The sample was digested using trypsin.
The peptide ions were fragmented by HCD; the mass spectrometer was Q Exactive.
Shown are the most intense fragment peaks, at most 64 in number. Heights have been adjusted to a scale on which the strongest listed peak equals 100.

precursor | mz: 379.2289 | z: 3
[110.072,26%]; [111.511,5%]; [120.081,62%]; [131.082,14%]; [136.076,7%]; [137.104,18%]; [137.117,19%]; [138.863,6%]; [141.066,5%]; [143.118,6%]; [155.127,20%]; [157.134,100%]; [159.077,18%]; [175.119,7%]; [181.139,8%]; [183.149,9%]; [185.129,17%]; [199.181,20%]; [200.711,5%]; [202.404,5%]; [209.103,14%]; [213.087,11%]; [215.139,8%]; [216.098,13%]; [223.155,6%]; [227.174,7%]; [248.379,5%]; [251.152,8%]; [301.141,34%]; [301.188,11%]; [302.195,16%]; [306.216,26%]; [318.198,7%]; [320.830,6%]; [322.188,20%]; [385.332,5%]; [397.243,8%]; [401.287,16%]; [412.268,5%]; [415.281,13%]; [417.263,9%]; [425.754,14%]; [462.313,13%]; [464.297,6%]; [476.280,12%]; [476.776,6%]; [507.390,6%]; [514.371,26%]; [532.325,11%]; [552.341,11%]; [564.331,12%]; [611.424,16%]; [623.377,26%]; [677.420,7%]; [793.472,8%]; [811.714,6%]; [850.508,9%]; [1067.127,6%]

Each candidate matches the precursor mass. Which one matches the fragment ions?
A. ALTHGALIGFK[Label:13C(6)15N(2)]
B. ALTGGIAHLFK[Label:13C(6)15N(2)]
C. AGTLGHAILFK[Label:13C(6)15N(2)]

B
Tally of matched b and y ions: 6 for A, 11 for B and 5 for C.

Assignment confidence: 99%
Fragment assignments:
H immonium: 110.072
F immonium: 120.081
TG-CO internal: 131.082
y1-H2O: 137.117
TG-H2O internal: 141.066
y1: 155.127
a2: 157.134
TG internal: 159.077
b2: 185.129
AH internal: 209.103
LT internal: 215.139
TGG internal: 216.098
HL-CO internal: 223.155
HL internal: 251.152
y2: 302.195
IAH internal: 322.188
y7++: 397.243
y3: 415.281
y8++: 425.754
y9++: 476.280
y4: 552.341
y5: 623.377
y7: 793.472
y8: 850.508